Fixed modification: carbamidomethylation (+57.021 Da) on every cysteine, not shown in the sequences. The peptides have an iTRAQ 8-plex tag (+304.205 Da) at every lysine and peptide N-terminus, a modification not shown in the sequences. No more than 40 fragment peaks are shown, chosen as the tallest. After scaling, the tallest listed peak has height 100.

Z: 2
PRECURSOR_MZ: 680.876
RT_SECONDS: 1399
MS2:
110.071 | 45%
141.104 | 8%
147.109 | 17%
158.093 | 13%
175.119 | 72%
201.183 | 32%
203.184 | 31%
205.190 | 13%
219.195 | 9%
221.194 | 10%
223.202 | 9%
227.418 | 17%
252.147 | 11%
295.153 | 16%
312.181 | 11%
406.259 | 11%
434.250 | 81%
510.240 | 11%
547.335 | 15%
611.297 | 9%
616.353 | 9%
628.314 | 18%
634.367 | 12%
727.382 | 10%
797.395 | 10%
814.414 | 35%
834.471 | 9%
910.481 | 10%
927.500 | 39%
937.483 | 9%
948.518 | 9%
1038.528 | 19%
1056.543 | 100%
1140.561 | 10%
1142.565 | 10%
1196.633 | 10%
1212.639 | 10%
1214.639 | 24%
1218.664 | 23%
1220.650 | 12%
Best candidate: EISVTNTHR
Posterior probability: 0.99
Alternatives: none
Modifications: only the fixed ones; Elemental formula: C50[13C]7H97N18[15N]O19; Calculated mass: 1359.7413 Da; Matched intensity: 54%; Bonds covered: 8 of 8; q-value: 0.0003; Protein: Protein AMBP (AMBP, A0A8C2QU99); Position in protein: 78-86; Order not fixed by the main ion series: none
Fragment assignments: immonium H (110.071), y1-NH3 (158.093), y1 (175.119), y2-NH3 (295.153), y2 (312.181), a1 (406.259), b1 (434.250), y4-NH3 (510.240), b2 (547.335), y5-NH3 (611.297), b3-H2O (616.353), y5 (628.314), b3 (634.367), y6 (727.382), y7-NH3 (797.395), y7 (814.414), b5 (834.471), y8-NH3 (910.481), y8 (927.500), b6 (948.518)

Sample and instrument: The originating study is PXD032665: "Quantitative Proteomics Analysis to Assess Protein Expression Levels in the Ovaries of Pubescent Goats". Organism: Capra hircus. Sample conditions: strain: Anhui white goat; material: ovary; itraq mix: prepubertal and pubertal ovaries. Digestion: trypsin. Instrument used: Q Exactive HF.